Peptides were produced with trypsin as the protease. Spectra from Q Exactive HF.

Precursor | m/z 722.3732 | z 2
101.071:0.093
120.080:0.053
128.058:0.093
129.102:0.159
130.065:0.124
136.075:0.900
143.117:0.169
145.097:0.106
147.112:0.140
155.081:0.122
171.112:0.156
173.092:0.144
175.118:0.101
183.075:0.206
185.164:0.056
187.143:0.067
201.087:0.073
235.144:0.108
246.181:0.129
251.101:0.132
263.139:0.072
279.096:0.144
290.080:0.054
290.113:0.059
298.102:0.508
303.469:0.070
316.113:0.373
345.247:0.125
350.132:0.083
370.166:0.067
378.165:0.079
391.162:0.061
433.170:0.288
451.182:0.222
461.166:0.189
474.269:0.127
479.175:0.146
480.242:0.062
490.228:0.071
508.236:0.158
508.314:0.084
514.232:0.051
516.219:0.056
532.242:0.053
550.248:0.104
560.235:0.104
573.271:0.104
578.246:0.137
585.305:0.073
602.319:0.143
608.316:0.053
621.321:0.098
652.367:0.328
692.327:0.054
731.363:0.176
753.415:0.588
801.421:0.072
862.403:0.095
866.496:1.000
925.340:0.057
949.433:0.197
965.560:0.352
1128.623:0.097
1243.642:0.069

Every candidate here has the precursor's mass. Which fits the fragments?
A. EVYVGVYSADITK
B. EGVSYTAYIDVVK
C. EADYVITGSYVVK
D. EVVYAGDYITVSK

EADYVITGSYVVK, option C.

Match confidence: 99%
Ions assigned: 129.102 y1-H2O; 136.075 Y immonium; 147.112 y1; 173.092 a2; 183.075 b2-H2O; 201.087 b2; 235.144 internal YV-CO; 246.181 y2; 251.101 internal SY; 263.139 internal YV; 279.096 internal DY; 298.102 b3-H2O; 316.113 b3; 345.247 y3; 350.132 internal ADY; 378.165 internal DYV; 451.182 a4; 461.166 b4-H2O; 479.175 b4; 508.314 y4; 550.248 a5; 560.235 b5-H2O; 578.246 b5; 652.367 y6; 753.415 y7; 866.496 y8; 965.560 y9; 1128.623 y10; 1243.642 y11